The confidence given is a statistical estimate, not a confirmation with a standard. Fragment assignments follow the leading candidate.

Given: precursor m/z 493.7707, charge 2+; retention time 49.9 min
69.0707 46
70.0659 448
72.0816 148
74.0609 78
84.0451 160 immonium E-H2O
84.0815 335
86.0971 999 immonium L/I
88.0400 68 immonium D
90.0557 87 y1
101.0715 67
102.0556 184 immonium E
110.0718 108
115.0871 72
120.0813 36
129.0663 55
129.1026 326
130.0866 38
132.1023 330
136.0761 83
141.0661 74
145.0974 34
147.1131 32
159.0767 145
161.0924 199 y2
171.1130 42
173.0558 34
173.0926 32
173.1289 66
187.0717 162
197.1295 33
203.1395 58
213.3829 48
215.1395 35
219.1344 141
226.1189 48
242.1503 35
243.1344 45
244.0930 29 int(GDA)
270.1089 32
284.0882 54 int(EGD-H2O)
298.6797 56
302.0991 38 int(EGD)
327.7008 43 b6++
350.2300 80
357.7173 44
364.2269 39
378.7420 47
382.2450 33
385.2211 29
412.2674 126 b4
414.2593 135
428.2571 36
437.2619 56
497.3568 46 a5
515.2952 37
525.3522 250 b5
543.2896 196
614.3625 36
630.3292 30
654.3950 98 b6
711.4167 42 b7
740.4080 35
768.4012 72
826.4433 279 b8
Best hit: RLAALEGDAA
Confidence: near certain, 99%
Modifications: none
Calculated mass: 985.5193 Da
Bond coverage: 6 of 9
Protein match: TNFAIP3-interacting protein 2 (TNIP2, Q8NFZ5)
Residues: 51-60
Neutral mass: 985.527 Da
Residues the ladder does not order: R1-A4

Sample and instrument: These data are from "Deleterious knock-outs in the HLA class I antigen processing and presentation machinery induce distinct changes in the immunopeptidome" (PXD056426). The sample is from Homo sapiens. The sample: strain: HAP1; material: cultured cells; extract: HLA class I immunopeptides (W6/32 immunoprecipitation). Sample preparation did not include digestion with a protease. MS2 spectra: HCD, acquired on Q Exactive HF.